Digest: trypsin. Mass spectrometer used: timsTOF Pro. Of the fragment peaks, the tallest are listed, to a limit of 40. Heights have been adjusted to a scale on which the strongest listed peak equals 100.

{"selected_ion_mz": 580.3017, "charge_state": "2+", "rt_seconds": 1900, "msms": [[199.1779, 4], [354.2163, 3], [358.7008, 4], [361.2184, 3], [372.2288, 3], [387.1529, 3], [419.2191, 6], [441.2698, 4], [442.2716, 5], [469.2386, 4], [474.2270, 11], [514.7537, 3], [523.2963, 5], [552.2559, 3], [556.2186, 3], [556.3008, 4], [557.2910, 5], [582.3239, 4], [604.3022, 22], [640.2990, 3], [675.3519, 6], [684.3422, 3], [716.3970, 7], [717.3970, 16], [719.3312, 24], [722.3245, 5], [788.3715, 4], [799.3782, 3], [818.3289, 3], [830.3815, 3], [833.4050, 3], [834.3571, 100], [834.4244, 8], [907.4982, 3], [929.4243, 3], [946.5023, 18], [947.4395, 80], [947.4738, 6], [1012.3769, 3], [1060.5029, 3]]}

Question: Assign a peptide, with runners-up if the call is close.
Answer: VLIDDGGEVSR (confidence 99%)

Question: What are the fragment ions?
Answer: {"361.2184": "y3", "441.2698": "b4", "474.2270": "y9++", "556.3008": "b5", "604.3022": "y6", "719.3312": "y7", "799.3782": "b8", "834.3571": "y8", "929.4243": "y9-H2O", "947.4395": "y9"}

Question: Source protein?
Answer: Uncharacterized protein (BKM63_06150, A0A1J7C9U4), residues 152 to 162 (shared; other genes: 1).

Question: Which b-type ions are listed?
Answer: b4, b5 and b8.